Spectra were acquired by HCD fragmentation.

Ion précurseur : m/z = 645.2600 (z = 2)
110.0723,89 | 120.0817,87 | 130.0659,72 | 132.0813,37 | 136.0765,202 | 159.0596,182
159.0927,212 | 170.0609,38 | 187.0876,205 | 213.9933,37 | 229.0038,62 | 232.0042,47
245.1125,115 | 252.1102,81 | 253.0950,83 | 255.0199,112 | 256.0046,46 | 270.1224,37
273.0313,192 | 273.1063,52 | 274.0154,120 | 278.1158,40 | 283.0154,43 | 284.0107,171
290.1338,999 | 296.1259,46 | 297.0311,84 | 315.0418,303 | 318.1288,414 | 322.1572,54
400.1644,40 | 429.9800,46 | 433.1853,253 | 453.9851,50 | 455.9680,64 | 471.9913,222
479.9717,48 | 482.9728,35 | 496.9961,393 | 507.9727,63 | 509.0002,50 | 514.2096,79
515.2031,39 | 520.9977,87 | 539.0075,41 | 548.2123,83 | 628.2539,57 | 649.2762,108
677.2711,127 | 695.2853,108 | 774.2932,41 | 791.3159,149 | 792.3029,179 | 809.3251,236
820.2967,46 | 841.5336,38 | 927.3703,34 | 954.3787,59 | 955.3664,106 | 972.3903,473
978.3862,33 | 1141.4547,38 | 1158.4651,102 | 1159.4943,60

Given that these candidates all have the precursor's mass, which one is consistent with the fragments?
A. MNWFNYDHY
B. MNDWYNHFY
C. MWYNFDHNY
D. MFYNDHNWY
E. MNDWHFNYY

Answer: C

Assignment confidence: 99%
Fragment annotation: 110.0723 is imm H | 120.0817 is imm F | 136.0765 is imm Y | 159.0927 is imm W | 252.1102 is HN internal | 253.0950 is DH internal | 278.1158 is y2-H2O | 290.1338 is a2 | 296.1259 is y2 | 318.1288 is b2 | 400.1644 is FDH internal | 433.1853 is y3 | 514.2096 is NFDH internal | 548.2123 is y4 | 677.2711 is y5-H2O | 695.2853 is y5 | 791.3159 is y6-H2O | 792.3029 is y6-NH3 | 809.3251 is y6 | 954.3787 is y7-H2O | 955.3664 is y7-NH3 | 972.3903 is y7 | 1158.4651 is y8